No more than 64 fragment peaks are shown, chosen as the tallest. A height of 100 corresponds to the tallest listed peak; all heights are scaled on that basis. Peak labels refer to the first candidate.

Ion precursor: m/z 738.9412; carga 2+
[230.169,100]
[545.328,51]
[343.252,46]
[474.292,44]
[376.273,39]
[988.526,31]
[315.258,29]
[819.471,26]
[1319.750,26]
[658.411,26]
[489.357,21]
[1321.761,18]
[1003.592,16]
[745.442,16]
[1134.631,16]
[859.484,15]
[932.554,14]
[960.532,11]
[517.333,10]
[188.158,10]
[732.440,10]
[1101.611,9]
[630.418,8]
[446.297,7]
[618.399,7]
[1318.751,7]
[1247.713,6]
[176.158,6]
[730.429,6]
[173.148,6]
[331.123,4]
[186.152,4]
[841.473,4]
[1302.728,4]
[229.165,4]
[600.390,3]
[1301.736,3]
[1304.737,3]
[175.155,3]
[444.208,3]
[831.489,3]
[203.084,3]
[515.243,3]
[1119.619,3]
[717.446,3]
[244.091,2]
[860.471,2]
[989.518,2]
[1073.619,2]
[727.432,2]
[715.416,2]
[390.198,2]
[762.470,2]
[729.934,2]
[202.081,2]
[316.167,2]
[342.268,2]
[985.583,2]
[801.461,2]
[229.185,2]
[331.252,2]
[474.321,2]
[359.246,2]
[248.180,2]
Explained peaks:
| m/z | ion |
|---|---|
| 230.169 | tag ion |
| 545.328 | b3 |
| 343.252 | b1 |
| 474.292 | b2 |
| 376.273 | y1 |
| 988.526 | b7 |
| 315.258 | a1 |
| 819.471 | y5 |
| 658.411 | b4 |
| 489.357 | y2 |
| 1003.592 | y7 |
| 745.442 | b5 |
| 1134.631 | y8 |
| 859.484 | b6 |
| 932.554 | y6 |
| 960.532 | a7 |
| 517.333 | a3 |
| 732.440 | y4 |
| 1101.611 | b8 |
| 630.418 | a4 |
| 446.297 | a2 |
| 618.399 | y3 |
| 730.429 | parent-NH3 2+ |
| 331.123 | internal SNE |
| 841.473 | b6-H2O |
| 600.390 | y3-H2O |
| 444.208 | internal LSNE |
| 831.489 | a6 |
| 203.084 | internal MA |
| 717.446 | a5 |
| 244.091 | internal NE |
| 1073.619 | a8 |
| 727.432 | b5-H2O |
| 715.416 | y4-NH3 |
| 729.934 | parent-H2O 2+ |
| 202.081 | internal SN |
| 316.167 | internal MAL |
| 985.583 | y7-H2O |
| 801.461 | y5-H2O |
| 359.246 | y1-NH3 |
Candidates, best first: {"[TMT6plex]-LMALSNEIK[TMT6plex]": "very high, 99%"}
Modifications: a TMT 6/10/11-plex tag on the N-terminus and a TMT 6/10/11-plex tag on K9; Calculated mass: 1475.8787 Da; Precursor mass error: -7.4 ppm; Intensity explained: 83%; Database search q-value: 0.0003; Observed mass: 1475.868 Da

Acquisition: The peptides result from digestion with trypsin. The technique used to fragment the peptides was HCD.